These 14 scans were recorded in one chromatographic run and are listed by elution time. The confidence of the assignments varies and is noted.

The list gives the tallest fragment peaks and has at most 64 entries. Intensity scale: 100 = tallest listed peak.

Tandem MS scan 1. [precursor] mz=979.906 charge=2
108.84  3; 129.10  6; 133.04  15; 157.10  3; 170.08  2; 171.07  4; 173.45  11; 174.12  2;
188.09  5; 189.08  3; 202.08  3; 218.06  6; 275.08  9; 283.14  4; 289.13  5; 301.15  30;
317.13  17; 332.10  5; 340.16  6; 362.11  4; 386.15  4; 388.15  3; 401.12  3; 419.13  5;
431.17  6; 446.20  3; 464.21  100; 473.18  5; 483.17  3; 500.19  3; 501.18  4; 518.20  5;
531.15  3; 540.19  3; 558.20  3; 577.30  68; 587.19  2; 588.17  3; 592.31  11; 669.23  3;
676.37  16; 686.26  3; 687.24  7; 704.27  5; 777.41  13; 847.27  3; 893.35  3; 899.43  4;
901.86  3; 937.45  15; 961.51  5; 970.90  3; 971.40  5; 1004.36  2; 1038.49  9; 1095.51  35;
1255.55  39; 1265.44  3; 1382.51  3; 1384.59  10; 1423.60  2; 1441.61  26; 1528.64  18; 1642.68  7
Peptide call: VGC[+57.0215]NSGEC[+57.0215]GTC[+57.0215]TVIYN[-17.0265]GK (prob. 70%)
Peak labels: 301.15 = y3, 464.21 = y4, 577.30 = y5, 676.37 = y6, 777.41 = y7, 937.45 = y8, 1038.49 = y9, 1095.51 = y10, 1255.55 = y11, 1384.59 = y12, 1441.61 = y13, 1528.64 = y14, 1642.68 = y15, 901.86 = y16 2+, 157.10 = b2, 317.13 = b3, 431.17 = b4, 518.20 = b5, 704.27 = b7, 1382.51 = b13, 283.14 = y3-H2O, 446.20 = y4-H2O, 1423.60 = y13-H2O, 893.35 = y16-NH3 2+, 500.19 = b5-H2O, 501.18 = b5-NH3, 558.20 = b6-NH3, 686.26 = b7-H2O, 687.24 = b7-NH3, 847.27 = b8-NH3, 1004.36 = b10-H2O, 1265.44 = b12-H2O, 129.10 = a2, 289.13 = a3, 970.90 = prec-H2O 2+, 971.40 = prec-NH3 2+, 202.08 = int(NS), 218.06 = int(GC[+57.0215]), 275.08 = int(C[+57.0215]N), 332.10 = int(GC[+57.0215]N), 362.11 = int(C[+57.0215]NS), 388.15 = int(NSGE), 419.13 = int(GC[+57.0215]NS), 133.04 = imm C(cam)

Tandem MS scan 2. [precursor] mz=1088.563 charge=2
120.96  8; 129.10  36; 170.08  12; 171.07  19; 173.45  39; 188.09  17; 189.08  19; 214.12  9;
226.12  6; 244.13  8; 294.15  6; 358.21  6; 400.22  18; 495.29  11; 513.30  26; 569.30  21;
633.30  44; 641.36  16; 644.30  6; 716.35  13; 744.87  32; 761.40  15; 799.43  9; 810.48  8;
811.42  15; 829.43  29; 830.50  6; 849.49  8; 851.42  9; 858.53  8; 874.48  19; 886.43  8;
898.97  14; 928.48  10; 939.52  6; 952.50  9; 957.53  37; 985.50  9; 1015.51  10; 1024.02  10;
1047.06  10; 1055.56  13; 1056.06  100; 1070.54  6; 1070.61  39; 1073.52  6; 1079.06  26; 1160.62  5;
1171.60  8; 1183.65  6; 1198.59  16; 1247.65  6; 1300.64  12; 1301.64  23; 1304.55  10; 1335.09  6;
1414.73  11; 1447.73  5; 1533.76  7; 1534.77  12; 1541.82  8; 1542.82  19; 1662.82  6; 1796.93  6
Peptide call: VGDKIQSAESGLDIKPGNAM[+15.9949]K as its M+2 isotope (prob. 95%); or VGDKIQSAESGLDIKP[+15.9949]GNAMK as its M+2 isotope (prob. 5%)
Modified residues: oxidation on M20 | Order not fixed by the main ion series: V1-K4, S7-A8, G11-D13, P16-A19, M20-K21
Peak labels, taking the likeliest candidate: 294.15 = y2, 633.30 = y6, 761.40 = y7, 874.48 = y8, 1533.76 = y15, 400.22 = b4, 513.30 = b5, 641.36 = b6, 799.43 = b8, 928.48 = b9, 1015.51 = b10, 1300.64 = b13, 1541.82 = b15, 569.30 = y6-CH4SO, 810.48 = y8-CH4SO, 495.29 = b5-H2O, 811.42 = b16-NH3 2+, 129.10 = a2, 244.13 = a3, 1055.56 = prec-CH4SO 2+, 1079.06 = prec-NH3 2+, 1056.06 = prec-CH4SO 2+ iso1, 1301.64 = b13 iso1, 1534.77 = y15 iso1, 1542.82 = b15 iso1

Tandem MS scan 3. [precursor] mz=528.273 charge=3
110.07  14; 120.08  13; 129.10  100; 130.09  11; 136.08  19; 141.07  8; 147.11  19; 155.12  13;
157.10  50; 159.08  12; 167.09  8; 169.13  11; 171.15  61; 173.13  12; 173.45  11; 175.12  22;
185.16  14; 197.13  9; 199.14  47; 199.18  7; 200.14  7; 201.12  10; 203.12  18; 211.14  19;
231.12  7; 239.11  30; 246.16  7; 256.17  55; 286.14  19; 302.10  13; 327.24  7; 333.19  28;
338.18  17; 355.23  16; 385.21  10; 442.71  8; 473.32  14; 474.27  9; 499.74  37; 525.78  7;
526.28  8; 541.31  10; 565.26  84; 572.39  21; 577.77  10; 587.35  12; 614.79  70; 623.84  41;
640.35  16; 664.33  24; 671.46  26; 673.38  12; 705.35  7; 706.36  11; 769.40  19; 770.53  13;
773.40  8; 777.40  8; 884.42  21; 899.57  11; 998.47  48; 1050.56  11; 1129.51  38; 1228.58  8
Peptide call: GVVVVMNDEIH[+57.0215]SAR (prob. 75%)
Peak labels: 175.12 = y1, 246.16 = y2, 333.19 = y3, 640.35 = y5, 769.40 = y6, 884.42 = y7, 442.71 = y7 2+, 998.47 = y8, 499.74 = y8 2+, 1129.51 = y9, 565.26 = y9 2+, 1228.58 = y10, 614.79 = y10 2+, 664.33 = y11 2+, 157.10 = b2, 256.17 = b3, 355.23 = b4, 129.10 = a2, 327.24 = a4, 141.07 = int(SA-H2O), 159.08 = int(SA), 171.15 = int(VV-CO), 199.14 = int(VV), 203.12 = int(VM-CO), 231.12 = int(VM), 110.07 = imm H

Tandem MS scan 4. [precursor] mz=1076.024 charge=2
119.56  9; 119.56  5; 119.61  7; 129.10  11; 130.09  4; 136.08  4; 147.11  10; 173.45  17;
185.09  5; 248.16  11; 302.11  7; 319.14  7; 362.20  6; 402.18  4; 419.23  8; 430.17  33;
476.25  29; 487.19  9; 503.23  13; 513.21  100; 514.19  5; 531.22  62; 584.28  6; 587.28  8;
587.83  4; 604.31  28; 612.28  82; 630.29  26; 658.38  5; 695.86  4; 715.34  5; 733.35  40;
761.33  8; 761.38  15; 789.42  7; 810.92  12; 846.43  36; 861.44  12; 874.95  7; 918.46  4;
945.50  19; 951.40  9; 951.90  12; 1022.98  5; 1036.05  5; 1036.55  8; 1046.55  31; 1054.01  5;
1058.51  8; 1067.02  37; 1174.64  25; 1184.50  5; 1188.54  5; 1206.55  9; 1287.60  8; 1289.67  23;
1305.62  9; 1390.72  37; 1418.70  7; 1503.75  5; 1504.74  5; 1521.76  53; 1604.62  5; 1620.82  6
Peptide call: N[+0.9840]AQQMC[+57.0215]KFILNQKGNEAR (prob. 20%); or GFWEKNFEGVFVTYGKDK (prob. 10%); or NAQQ[+0.9840]MC[+57.0215]KFILNQKGNEAR (prob. 10%)
Peak labels, taking the likeliest candidate: 1289.67 = y11, 789.42 = y13 2+, 846.43 = y14-NH3 2+, 1067.02 = prec-H2O 2+

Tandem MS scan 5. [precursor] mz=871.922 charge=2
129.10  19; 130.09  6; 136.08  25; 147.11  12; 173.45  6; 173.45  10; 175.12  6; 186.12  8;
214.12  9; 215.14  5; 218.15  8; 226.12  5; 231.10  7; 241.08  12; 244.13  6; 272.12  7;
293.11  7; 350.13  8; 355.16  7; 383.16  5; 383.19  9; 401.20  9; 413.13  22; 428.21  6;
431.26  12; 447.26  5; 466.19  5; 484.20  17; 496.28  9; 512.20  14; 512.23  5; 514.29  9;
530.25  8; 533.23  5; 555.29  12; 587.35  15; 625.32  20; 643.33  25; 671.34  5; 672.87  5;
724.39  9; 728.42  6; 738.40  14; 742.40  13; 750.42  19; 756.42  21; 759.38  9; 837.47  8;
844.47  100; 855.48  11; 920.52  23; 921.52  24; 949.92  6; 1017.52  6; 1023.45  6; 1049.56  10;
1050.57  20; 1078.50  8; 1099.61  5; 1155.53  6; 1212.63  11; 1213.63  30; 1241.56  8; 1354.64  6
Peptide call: EEN[+0.9840]GVYEGIYGVNVAK as its M+1 isotope (prob. 90%)
Modified residues: deamidation on N3 | Order not fixed by the main ion series: E1-V5, G8-I9, G11-V12, N13-V14
Peak labels: 147.11 = y1, 218.15 = y2, 431.26 = y4, 587.35 = y6, 750.42 = y7, 920.52 = y9, 1049.56 = y10, 1212.63 = y11, 129.10 = y1-H2O, 130.09 = y1-NH3, 241.08 = b2-H2O, 413.13 = b4-H2O, 512.20 = b5-H2O, 231.10 = a2, 272.12 = int(N[+0.9840]GV), 350.13 = int(YEG), 136.08 = imm Y, 921.52 = y9 iso1, 1050.57 = y10 iso1, 1213.63 = y11 iso1

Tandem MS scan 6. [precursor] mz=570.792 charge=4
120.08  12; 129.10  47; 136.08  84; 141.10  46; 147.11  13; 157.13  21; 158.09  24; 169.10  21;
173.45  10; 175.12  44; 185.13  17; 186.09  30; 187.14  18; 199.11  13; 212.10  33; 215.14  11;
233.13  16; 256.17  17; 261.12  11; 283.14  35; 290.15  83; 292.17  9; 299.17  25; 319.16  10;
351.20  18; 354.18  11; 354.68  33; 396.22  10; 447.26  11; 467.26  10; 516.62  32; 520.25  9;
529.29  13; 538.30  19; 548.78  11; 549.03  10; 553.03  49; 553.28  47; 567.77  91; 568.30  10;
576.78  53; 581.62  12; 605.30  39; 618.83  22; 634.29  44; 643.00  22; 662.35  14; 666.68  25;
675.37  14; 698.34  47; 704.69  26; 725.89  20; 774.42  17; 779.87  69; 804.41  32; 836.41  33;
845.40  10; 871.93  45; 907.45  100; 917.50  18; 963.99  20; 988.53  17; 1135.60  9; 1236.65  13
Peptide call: APNAIAALYKDW[+15.9949]IEFRDDR (prob. 70%)
Peak labels: 175.12 = y1, 290.15 = y2, 354.68 = y5 2+, 576.78 = y8 2+, 634.29 = y9 2+, 698.34 = y10 2+, 779.87 = y11 2+, 520.25 = y11 3+, 836.41 = y12 2+, 871.93 = y13 2+, 581.62 = y13 3+, 907.45 = y14 2+, 605.30 = y14 3+, 963.99 = y15 2+, 643.00 = y15 3+, 666.68 = y16 3+, 704.69 = y17 3+, 553.03 = y18 4+, 169.10 = b2, 283.14 = b3, 354.18 = b4, 467.26 = b5, 538.30 = b6, 158.09 = y1-NH3, 567.77 = y8-H2O 2+, 141.10 = a2, 157.13 = int(AI-CO), 185.13 = int(AI), 186.09 = int(NA), 212.10 = int(PN), 256.17 = int(AIA), 292.17 = int(YK), 299.17 = int(NAI), 396.22 = int(PNAI), 120.08 = imm F, 136.08 = imm Y, 553.28 = y18 4+ iso1

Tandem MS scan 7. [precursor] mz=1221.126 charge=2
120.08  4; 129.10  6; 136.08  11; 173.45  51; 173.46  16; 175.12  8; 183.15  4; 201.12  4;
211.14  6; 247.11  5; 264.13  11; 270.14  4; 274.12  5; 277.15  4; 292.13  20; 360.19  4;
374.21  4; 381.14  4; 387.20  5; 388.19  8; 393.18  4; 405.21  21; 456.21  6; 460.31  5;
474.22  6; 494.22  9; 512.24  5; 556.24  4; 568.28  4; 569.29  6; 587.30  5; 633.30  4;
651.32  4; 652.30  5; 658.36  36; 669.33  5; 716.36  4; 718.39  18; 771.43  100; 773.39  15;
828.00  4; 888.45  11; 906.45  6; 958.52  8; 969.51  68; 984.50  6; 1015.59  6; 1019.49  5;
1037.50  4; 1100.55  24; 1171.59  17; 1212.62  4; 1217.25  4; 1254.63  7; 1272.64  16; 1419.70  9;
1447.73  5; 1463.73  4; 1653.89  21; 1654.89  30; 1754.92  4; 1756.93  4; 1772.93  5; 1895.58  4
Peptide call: QYIYTP[+15.9949]LVSTSVDGQPSESLLK (prob. 35%)
Peak labels: 460.31 = y4, 958.52 = y9, 1447.73 = y14, 1772.93 = y17, 292.13 = b2, 405.21 = b3, 568.28 = b4, 669.33 = b5, 129.10 = y1-H2O, 1754.92 = y17-H2O, 274.12 = b2-H2O, 387.20 = b3-H2O, 388.19 = b3-NH3, 651.32 = b5-H2O, 652.30 = b5-NH3, 264.13 = a2, 136.08 = imm Y

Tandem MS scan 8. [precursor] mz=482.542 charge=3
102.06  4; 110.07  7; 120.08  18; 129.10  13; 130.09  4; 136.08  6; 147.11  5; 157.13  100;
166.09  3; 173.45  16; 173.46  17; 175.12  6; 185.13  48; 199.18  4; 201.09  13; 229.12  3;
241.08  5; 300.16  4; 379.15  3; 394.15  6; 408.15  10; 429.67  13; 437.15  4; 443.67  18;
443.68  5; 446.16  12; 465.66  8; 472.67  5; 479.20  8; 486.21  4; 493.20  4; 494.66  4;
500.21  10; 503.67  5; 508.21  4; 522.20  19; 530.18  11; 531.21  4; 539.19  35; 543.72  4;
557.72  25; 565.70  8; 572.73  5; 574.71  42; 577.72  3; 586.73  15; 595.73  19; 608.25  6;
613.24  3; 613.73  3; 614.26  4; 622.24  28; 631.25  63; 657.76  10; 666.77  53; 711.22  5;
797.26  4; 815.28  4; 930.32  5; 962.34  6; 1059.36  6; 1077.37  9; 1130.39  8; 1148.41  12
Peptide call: LAIADFSNEVEEA with a calcium ion in place of two protons (+37.947 Da); the site is not settled (prob. 40%)
Peak labels: 815.28 = y7, 962.34 = y8, 1077.37 = y9, 1148.41 = y10, 185.13 = b2, 201.09 = y2-H2O, 711.22 = y6-NH3, 797.26 = y7-H2O, 1059.36 = y9-H2O, 1130.39 = y10-H2O, 157.13 = a2, 300.16 = int(IAD), 102.06 = imm E, 120.08 = imm F

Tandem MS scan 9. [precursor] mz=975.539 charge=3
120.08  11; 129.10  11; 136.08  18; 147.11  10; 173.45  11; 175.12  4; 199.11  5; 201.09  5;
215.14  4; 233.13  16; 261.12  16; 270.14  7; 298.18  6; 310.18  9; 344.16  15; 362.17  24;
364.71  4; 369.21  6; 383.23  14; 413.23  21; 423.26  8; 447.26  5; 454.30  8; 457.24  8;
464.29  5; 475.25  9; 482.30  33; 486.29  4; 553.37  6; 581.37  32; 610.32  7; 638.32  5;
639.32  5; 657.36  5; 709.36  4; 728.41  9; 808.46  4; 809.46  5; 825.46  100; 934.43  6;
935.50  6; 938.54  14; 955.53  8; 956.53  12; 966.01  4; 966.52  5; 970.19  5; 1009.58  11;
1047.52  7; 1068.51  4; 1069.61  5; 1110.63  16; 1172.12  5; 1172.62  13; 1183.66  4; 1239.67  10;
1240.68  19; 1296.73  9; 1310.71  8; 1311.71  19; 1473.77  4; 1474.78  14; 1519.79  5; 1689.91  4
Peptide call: VPTALVPMEDKGYLISVTALPPAASLNR as its M+1 isotope (prob. 90%)
Modified residues: none | Order not fixed by the main ion series: V1-T3, P7-M8, E9-I15, S16-V17, P22-N27
Peak labels: 175.12 = y1, 728.41 = y7, 364.71 = y7 2+, 825.46 = y8, 413.23 = y8 2+, 938.54 = y9, 1009.58 = y10, 1110.63 = y11, 1296.73 = y13, 1172.12 = y22 2+, 298.18 = b3, 369.21 = b4, 482.30 = b5, 581.37 = b6, 809.46 = b8, 464.29 = b5-H2O, 454.30 = a5, 553.37 = a6, 199.11 = int(PT), 270.14 = int(PTA), 383.23 = int(PTAL), 447.26 = int(GYLI), 136.08 = imm Y, 1172.62 = y22 2+ iso1

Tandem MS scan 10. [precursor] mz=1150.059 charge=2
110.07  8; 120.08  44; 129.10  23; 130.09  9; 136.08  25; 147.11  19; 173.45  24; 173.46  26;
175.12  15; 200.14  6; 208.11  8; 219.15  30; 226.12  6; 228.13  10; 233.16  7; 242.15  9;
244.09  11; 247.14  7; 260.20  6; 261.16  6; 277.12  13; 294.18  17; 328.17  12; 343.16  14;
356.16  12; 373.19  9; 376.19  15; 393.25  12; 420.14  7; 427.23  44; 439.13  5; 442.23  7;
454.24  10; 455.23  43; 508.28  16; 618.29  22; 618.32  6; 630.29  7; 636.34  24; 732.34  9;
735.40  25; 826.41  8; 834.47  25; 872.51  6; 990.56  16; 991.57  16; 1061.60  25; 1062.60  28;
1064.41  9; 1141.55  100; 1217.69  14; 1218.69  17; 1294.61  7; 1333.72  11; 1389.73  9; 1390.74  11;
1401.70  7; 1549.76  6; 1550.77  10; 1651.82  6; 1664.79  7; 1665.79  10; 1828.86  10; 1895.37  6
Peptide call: QPFVYDC[+57.0215]GN[+0.9840]GVAGVVVQDVFK (prob. 98%)
Modified residues: carbamidomethylation on C7 and deamidation on N9 | Order not fixed by the main ion series: Q1-P2, V4-Y5, G8-N9, G10-V11, G13-V14
Peak labels: 147.11 = y1, 294.18 = y2, 393.25 = y3, 508.28 = y4, 636.34 = y5, 735.40 = y6, 834.47 = y7, 990.56 = y9, 1061.60 = y10, 1217.69 = y12, 1389.73 = y14, 1549.76 = y15, 1664.79 = y16, 226.12 = b2, 373.19 = b3, 129.10 = y1-H2O, 130.09 = y1-NH3, 618.32 = y5-H2O, 208.11 = b2-H2O, 356.16 = b3-NH3, 454.24 = b4-H2O, 455.23 = b4-NH3, 618.29 = b5-NH3, 732.34 = b6-H2O, 1064.41 = b9-H2O, 1141.55 = prec-NH3 2+, 200.14 = int(VQ-CO), 219.15 = int(FV-CO), 228.13 = int(VQ), 244.09 = int(QD), 247.14 = int(FV), 343.16 = int(VQD), 439.13 = int(YDC[+57.0215]), 442.23 = int(VVQD), 120.08 = imm F, 136.08 = imm Y, 991.57 = y9 iso1, 1062.60 = y10 iso1, 1218.69 = y12 iso1, 1390.74 = y14 iso1, 1550.77 = y15 iso1, 1665.79 = y16 iso1

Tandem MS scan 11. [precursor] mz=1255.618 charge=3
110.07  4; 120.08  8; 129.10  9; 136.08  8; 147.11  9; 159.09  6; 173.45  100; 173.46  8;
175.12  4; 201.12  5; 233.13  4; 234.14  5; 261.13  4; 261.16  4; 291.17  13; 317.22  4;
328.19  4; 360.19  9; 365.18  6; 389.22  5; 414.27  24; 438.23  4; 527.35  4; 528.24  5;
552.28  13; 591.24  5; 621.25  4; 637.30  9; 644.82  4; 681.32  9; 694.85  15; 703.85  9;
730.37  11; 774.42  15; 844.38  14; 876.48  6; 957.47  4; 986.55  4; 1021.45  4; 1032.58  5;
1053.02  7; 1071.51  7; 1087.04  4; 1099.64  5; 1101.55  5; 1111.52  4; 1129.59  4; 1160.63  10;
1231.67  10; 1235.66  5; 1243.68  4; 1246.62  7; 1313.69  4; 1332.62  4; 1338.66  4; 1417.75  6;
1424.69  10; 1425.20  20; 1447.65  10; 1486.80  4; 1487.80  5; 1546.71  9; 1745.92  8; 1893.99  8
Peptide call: M[+15.9949]LVTNKAPDFTATAVLGDNQIVDNFNLYENFGSK as its M+2 isotope (prob. 80%); or M[+15.9949]LVTNKAPDFTATAVLGDN[+0.9840]QIVDNFNLYENFGSK as its M+1 isotope (prob. 10%)
Peak labels, taking the likeliest candidate: 147.11 = y1, 234.14 = y2, 291.17 = y3, 438.23 = y4, 552.28 = y5, 681.32 = y6, 844.38 = y7, 957.47 = y8, 1071.51 = y9, 1332.62 = y11, 1447.65 = y12, 1546.71 = y13, 261.13 = b2, 360.19 = b3, 774.42 = b7, 703.85 = b13 2+, 129.10 = y1-H2O, 694.85 = b13-H2O 2+, 730.37 = b14-H2O 2+, 233.13 = a2, 328.19 = int(IVD), 120.08 = imm F, 136.08 = imm Y

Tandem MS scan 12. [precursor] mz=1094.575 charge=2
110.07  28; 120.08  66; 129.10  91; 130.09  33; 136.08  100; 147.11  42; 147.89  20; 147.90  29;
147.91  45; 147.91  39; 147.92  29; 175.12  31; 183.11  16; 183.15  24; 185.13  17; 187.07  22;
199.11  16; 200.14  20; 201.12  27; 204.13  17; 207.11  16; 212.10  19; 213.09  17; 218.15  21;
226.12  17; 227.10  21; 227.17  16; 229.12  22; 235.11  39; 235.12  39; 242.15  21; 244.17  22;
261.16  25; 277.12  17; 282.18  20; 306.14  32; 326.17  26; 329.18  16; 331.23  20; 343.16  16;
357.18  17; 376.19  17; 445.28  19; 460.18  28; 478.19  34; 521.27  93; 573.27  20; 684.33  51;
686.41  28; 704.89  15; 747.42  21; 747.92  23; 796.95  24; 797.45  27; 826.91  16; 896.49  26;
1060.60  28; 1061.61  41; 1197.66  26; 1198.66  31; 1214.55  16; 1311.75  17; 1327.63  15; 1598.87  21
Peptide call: N[+0.9840]FNTITWIHPDIVAAYLAK (prob. 60%); or NFN[+0.9840]TITWIHPDIVAAYLAK (prob. 15%)
Peak labels, taking the likeliest candidate: 147.11 = y1, 218.15 = y2, 331.23 = y3, 1060.60 = y10, 1197.66 = y11, 478.19 = b4, 129.10 = y1-H2O, 130.09 = y1-NH3, 200.14 = y2-H2O, 201.12 = y2-NH3, 460.18 = b4-H2O, 573.27 = b5-H2O, 235.11 = a2, 242.15 = int(VAA), 306.14 = int(AAY), 326.17 = int(PDI), 329.18 = int(NTI), 110.07 = imm H, 120.08 = imm F, 136.08 = imm Y, 1198.66 = y11 iso1

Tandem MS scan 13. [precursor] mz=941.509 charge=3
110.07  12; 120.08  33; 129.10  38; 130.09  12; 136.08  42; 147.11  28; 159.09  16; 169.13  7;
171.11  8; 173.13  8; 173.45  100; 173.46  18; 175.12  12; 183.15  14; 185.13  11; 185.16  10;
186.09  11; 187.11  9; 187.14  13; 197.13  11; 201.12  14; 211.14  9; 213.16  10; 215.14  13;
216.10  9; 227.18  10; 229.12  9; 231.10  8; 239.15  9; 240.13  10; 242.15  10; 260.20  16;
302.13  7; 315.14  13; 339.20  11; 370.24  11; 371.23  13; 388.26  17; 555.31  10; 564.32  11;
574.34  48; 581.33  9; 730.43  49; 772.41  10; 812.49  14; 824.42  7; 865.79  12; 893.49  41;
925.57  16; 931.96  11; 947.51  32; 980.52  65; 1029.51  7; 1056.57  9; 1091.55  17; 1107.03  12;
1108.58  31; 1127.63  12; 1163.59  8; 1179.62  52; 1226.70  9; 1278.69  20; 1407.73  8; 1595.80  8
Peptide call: QKLDITLLSDVSTEVAQSYGVWQLK as its M+1 isotope (prob. 99%)
Modified residues: none | Order not fixed by the main ion series: Q1-L3, D4-L7, S9-D10, S12-T13, G20-V21
Peak labels: 147.11 = y1, 260.20 = y2, 388.26 = y3, 574.34 = y4, 730.43 = y6, 893.49 = y7, 980.52 = y8, 1108.58 = y9, 1179.62 = y10, 1278.69 = y11, 1407.73 = y12, 1595.80 = y14, 370.24 = b3, 812.49 = b7, 925.57 = b8, 1127.63 = b10, 564.32 = b10 2+, 1226.70 = b11, 772.41 = b14 2+, 129.10 = y1-H2O, 130.09 = y1-NH3, 371.23 = y3-NH3, 1091.55 = y9-NH3, 239.15 = b2-H2O, 240.13 = b2-NH3, 120.08 = b2-H2O 2+, 581.33 = b5-NH3, 555.31 = b10-H2O 2+, 171.11 = int(VA), 173.13 = int(LS-CO), 187.11 = int(VS), 187.14 = int(IT-CO), 197.13 = int(IT-H2O), 201.12 = int(LS), 215.14 = int(IT), 216.10 = int(QS), 227.18 = int(LL), 229.12 = int(LD), 231.10 = int(TE), 242.15 = int(QL), 302.13 = int(SDV), 315.14 = int(WQ), 136.08 = imm Y, 159.09 = imm W

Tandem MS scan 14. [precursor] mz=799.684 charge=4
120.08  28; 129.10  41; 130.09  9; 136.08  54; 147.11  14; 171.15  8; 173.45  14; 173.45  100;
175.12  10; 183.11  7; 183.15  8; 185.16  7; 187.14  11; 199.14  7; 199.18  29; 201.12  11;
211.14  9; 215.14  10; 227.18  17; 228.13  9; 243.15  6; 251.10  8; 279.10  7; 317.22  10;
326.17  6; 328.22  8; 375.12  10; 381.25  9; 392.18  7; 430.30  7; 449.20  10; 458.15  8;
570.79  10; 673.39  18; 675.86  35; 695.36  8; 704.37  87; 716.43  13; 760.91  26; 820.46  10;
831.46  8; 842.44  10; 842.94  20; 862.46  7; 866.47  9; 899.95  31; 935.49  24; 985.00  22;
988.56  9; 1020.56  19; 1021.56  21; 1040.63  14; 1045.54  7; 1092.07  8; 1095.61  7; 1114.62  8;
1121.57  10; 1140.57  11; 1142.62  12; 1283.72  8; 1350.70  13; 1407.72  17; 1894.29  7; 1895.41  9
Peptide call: LITPGILFEELGIDYIGPIDGHDVESLIR as its M+1 isotope (prob. 90%)
Modified residues: none | Order not fixed by the main ion series: P4-L11, P18-I19, D20-H22, V24-I28
Peak labels: 175.12 = y1, 716.43 = y6, 831.46 = y7, 1140.57 = y10, 570.79 = y10 2+, 1350.70 = y12, 675.86 = y12 2+, 1407.72 = y13, 704.37 = y13 2+, 760.91 = y14 2+, 842.44 = y15 2+, 899.95 = y16 2+, 985.00 = y18 2+, 227.18 = b2, 328.22 = b3, 1283.72 = b12, 695.36 = y13-H2O 2+, 1095.61 = b10-H2O, 199.18 = a2, 183.11 = int(SL-H2O), 183.15 = int(PI-CO), 187.14 = int(IT-CO), 201.12 = int(SL), 211.14 = int(PI), 215.14 = int(IT), 251.10 = int(DY-CO), 279.10 = int(DY), 326.17 = int(PID), 381.25 = int(PGIL), 392.18 = int(IDY), 449.20 = int(GIDY), 120.08 = imm F, 136.08 = imm Y, 842.94 = y15 2+ iso1

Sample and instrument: Species in the dataset: Sulfurospirillum multivorans and Sulfurospirillum cavolei NBRC 109482. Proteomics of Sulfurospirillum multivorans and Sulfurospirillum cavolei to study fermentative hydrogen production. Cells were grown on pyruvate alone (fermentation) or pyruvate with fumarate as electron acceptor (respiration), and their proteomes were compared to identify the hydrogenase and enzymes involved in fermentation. Recorded for this sample: material: cells; extract: crude extract, short SDS gel cleanup. The peptides come from proteins digested with trypsin. Run on Orbitrap Fusion, fragmented with HCD.